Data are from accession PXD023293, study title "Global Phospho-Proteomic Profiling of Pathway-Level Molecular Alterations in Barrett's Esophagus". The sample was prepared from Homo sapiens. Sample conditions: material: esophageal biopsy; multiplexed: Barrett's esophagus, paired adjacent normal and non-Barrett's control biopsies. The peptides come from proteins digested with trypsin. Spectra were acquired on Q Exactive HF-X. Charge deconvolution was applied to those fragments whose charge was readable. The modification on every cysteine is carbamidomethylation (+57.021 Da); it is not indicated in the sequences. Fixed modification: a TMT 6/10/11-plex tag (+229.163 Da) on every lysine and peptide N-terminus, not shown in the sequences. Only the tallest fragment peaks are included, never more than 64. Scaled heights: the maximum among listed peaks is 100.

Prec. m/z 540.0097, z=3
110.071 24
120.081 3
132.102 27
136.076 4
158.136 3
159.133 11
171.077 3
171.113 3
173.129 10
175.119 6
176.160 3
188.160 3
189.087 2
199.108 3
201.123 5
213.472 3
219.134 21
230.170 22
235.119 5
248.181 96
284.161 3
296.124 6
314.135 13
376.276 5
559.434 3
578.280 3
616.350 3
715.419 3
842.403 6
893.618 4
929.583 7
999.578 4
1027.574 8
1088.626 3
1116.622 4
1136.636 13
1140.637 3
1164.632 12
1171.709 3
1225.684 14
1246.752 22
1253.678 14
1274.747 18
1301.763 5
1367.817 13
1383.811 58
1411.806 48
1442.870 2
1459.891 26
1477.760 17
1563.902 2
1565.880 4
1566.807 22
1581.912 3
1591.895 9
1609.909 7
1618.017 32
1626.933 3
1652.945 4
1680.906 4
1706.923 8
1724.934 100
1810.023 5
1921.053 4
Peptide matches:
1. NKVELEAK, 35%
2. anything else, 65%
Measured neutral mass: 1617.007 Da
Peak identities:
110.071 24 n/a
120.081 3 n/a
132.102 27 n/a
136.076 4 n/a
158.136 3 n/a
159.133 11 n/a
171.077 3 n/a
171.113 3 n/a
173.129 10 n/a
175.119 6 n/a
176.160 3 n/a
188.160 3 n/a
189.087 2 n/a
199.108 3 n/a
201.123 5 n/a
213.472 3 n/a
219.134 21 n/a
230.170 22 whole tag
235.119 5 n/a
248.181 96 n/a
284.161 3 n/a
296.124 6 n/a
314.135 13 n/a
376.276 5 y1
559.434 3 n/a
578.280 3 n/a
616.350 3 n/a
715.419 3 n/a
842.403 6 n/a
893.618 4 n/a
929.583 7 b4
999.578 4 n/a
1027.574 8 n/a
1088.626 3 n/a
1116.622 4 n/a
1136.636 13 n/a
1140.637 3 n/a
1164.632 12 n/a
1171.709 3 b6
1225.684 14 n/a
1246.752 22 n/a
1253.678 14 n/a
1274.747 18 n/a
1301.763 5 n/a
1367.817 13 n/a
1383.811 58 n/a
1411.806 48 n/a
1442.870 2 n/a
1459.891 26 n/a
1477.760 17 n/a
1563.902 2 n/a
1565.880 4 n/a
1566.807 22 n/a
1581.912 3 n/a
1591.895 9 n/a
1609.909 7 n/a
1618.017 32 precursor
1626.933 3 n/a
1652.945 4 n/a
1680.906 4 n/a
1706.923 8 n/a
1724.934 100 n/a
1810.023 5 n/a
1921.053 4 n/a